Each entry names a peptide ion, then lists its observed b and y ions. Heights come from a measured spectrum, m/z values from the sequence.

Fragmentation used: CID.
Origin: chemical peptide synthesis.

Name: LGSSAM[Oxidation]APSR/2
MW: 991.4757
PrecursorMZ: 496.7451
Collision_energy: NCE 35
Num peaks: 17
171.113 166 b2
258.145 166 b3
324.660 111 y6++
345.177 111 b4
359.204 888 y3
368.176 111 y7++
411.692 999 y8++
416.214 166 b5
430.241 777 y4
440.203 333 y9++
563.249 222 b6
577.276 943 y5
634.286 222 b7
648.313 833 y6
735.345 500 y7
822.377 333 y8
879.399 222 y9

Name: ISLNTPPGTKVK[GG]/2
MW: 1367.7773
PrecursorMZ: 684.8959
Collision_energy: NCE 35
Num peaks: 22
261.156 60 y1
360.224 30 y2
372.224 50 y6++
420.751 70 y7++
428.250 40 b4
471.274 20 y8++
488.319 40 y3
528.296 20 y9++
529.298 120 b5
584.838 100 y10++
589.367 20 y4
626.351 20 b6
628.354 70 y11++
646.388 20 y5
743.441 100 y6
780.425 10 b8
840.494 999 y7
881.473 20 b9
941.541 110 y8
1009.568 20 b10
1055.584 50 y9
1108.636 80 b11

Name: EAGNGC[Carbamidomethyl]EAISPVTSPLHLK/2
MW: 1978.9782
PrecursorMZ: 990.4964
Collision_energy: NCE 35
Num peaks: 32
397.256 40 y3
429.173 20 b5
496.300 10 y9++
510.340 10 y4
589.203 50 b6
596.358 10 y11++
607.393 180 y5
694.425 150 y6
696.398 30 y13++
718.246 30 b7
776.414 40 y14++
789.283 70 b8
795.472 170 y7
804.924 40 y15++
860.902 50 b17++
861.946 80 y16++
890.457 130 y17++
894.541 30 y8
902.367 120 b9
917.444 50 b18++
925.975 60 y18++
1078.625 999 y10
1086.452 10 b11
1185.521 30 b12
1191.710 190 y11
1262.747 160 y12
1286.568 20 b13
1373.600 20 b14
1391.789 70 y13
1551.820 10 y14
1608.841 30 y15
1720.796 10 b17

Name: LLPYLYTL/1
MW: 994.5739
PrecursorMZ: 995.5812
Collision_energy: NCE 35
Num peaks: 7
487.292 70 b4
509.297 60 y4
600.376 220 b5
763.439 629 b6
769.413 999 y6
864.487 350 b7
882.497 10 y7

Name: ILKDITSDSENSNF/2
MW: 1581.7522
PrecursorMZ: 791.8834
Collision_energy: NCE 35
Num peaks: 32
227.175 20 b2
280.129 100 y2
355.270 50 b3
367.161 60 y3
386.234 50 b7++
443.748 20 b8++
470.297 190 b4
481.204 130 y4
487.264 10 b9++
551.785 40 b10++
583.381 829 b5
608.806 70 b11++
610.247 90 y5
652.322 190 b12++
678.799 200 y12++
684.429 859 b6
697.279 330 y6
709.344 999 b13++
735.341 220 y13++
771.461 470 b7
812.306 190 y7
886.488 559 b8
899.338 639 y8
973.520 200 b9
1000.385 769 y9
1102.563 380 b10
1113.469 90 y10
1216.606 330 b11
1228.496 190 y11
1303.638 250 b12
1356.591 210 y12
1417.681 20 b13

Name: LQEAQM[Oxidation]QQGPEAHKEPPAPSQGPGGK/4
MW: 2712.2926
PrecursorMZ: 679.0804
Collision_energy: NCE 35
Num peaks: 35
242.150 80 b2
364.190 100 y8++
371.193 40 b3
415.230 20 y5
442.230 20 b4
448.235 10 y10++
496.762 250 y11++
543.289 20 y6
570.288 20 b5
574.602 20 b15+++
580.960 70 y18+++
606.953 20 b16+++
625.330 10 y13++
630.321 30 y7
662.983 140 b18+++
666.333 50 y20+++
693.860 20 y14++
715.344 80 y21+++
727.373 140 y8
729.378 50 y15++
732.830 20 b13++
758.031 50 y22+++
781.710 200 y23+++
796.878 20 b14++
798.410 20 y9
824.724 999 y24+++
842.426 70 y17++
845.382 10 b7
861.399 140 b15++
870.937 140 y18++
895.463 30 y10
934.966 20 y19++
973.441 20 b8
992.516 60 y11
993.971 100 b18++